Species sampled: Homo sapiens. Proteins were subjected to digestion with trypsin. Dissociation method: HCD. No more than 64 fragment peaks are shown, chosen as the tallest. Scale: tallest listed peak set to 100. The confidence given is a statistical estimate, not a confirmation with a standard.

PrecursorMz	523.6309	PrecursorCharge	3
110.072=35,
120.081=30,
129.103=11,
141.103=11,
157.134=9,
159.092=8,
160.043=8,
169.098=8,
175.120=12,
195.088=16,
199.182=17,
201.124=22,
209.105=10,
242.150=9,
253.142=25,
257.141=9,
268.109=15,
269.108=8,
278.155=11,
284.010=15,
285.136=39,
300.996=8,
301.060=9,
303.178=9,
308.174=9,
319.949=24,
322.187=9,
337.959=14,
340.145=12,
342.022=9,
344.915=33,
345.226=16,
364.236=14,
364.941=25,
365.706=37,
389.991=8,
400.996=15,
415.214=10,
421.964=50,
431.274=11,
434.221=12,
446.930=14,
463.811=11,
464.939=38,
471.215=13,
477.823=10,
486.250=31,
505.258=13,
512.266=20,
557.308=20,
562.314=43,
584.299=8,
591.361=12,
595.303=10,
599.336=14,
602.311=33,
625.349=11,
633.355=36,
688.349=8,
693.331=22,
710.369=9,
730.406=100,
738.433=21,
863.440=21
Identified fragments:
- 431.27: y3+
- 562.31: y4+
- 633.36: y5+
- 730.41: y6+
- 365.71: y6++
- 364.24: b3+
- 591.36: b6+
- 738.43: b7+
- 129.10: y1-H2O+
- 199.18: a2+
- 308.17: LHG internal
- 584.30: PAMQR internal
- 110.07: imm(H)
- 120.08: imm(F)
Proposed sequence: ILHGLGFTPAMQRK - very strong, 99%
PTMs: none | Mass error: +3.3 ppm | Backbone bonds with an ion: 7 of 13 | Protein match: ATP-binding cassette sub-family F member 2 (ABCF2, Q9UG63) | Taxon: Homo sapiens | Order not shown by the fragments: I1-H3, G4-G6, Q12-K14